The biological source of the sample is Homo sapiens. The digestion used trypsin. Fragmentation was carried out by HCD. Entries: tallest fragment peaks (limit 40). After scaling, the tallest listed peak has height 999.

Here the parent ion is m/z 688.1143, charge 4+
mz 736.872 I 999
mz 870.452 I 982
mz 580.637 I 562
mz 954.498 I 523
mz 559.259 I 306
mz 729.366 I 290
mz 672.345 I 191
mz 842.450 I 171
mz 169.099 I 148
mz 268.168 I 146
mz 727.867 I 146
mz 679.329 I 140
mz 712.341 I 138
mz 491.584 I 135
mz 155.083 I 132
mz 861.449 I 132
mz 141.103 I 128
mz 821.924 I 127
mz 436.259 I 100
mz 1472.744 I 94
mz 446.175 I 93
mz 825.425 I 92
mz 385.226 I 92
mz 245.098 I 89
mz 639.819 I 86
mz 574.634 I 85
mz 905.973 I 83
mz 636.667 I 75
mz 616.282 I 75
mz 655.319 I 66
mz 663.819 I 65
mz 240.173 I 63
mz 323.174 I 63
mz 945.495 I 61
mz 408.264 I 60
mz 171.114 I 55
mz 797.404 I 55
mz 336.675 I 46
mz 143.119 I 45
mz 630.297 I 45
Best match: VAPM(ox)SNLLPAPGLPPHGQQAKEDHTK 0.90
Modified residues: oxidation on M4; Formula: C120H193N35O37S; Calculated monoisotopic mass: 2748.4017 Da; Share of listed intensity explained: 92%; Measured neutral mass: 2748.428 Da
Ions assigned:
mz 736.872 I 999 annotation y13²⁺
mz 870.452 I 982 annotation y16²⁺
mz 580.637 I 562 annotation y16³⁺
mz 954.498 I 523 annotation y18²⁺
mz 559.259 I 306 annotation int PM(ox)SNL
mz 729.366 I 290 annotation b7
mz 672.345 I 191 annotation int PM(ox)SNLL
mz 842.450 I 171 annotation b8
mz 169.099 I 148 annotation int AP
mz 268.168 I 146 annotation b3
mz 727.867 I 146 annotation y13-H2O²⁺
mz 679.329 I 140 annotation none
mz 712.341 I 138 annotation b7-NH3
mz 491.584 I 135 annotation y13³⁺
mz 155.083 I 132 annotation int PG
mz 861.449 I 132 annotation y16-H2O²⁺
mz 141.103 I 128 annotation int AP-CO
mz 821.924 I 127 annotation y15²⁺
mz 436.259 I 100 annotation int PAPGL
mz 1472.744 I 94 annotation y13
mz 446.175 I 93 annotation int PM(ox)SN
mz 825.425 I 92 annotation b8-NH3
mz 385.226 I 92 annotation y3
mz 245.098 I 89 annotation int PM(ox)
mz 639.819 I 86 annotation y11²⁺
mz 574.634 I 85 annotation none
mz 905.973 I 83 annotation y17²⁺
mz 636.667 I 75 annotation y18³⁺
mz 616.282 I 75 annotation b6
mz 655.319 I 66 annotation none
mz 663.819 I 65 annotation none
mz 240.173 I 63 annotation a3
mz 323.174 I 63 annotation int PAPG
mz 945.495 I 61 annotation y18-H2O²⁺
mz 408.264 I 60 annotation none
mz 171.114 I 55 annotation b2
mz 797.404 I 55 annotation none
mz 336.675 I 46 annotation none
mz 143.119 I 45 annotation a2
mz 630.297 I 45 annotation none